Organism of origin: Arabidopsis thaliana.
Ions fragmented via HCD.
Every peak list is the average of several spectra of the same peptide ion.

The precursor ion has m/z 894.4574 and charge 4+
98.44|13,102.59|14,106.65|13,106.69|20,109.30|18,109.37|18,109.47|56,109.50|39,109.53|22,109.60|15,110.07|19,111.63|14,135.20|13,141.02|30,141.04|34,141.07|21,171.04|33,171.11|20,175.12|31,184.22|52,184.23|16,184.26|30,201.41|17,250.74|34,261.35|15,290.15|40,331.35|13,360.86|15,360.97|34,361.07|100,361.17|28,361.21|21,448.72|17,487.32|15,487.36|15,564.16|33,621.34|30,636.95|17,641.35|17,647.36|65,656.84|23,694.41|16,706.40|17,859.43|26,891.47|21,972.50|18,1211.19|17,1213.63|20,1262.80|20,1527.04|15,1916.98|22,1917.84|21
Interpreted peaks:
175.12,y1 +R
290.15,y2 +D
859.43,y7
972.50,y8 +L
1213.63,y11 +GAL
647.36,b4
891.47,b6 +PF
621.34,b9^2 +HVN
656.84,b10^2 +A
706.40,b11^2 +V
110.07,imm. H
Possible identities: {"(+304.21)-GAVDPFHVNAVDTTGAGDSFVGALLNQIVDDR": "90%"}
Modified residues: an iTRAQ 8-plex tag on the N-terminus
Chemical formula: C149[13C]7H244N43[15N]O52
Bond coverage: 10 of 31
From protein: Probable fructokinase-1 (At2g31390, Q9SID0)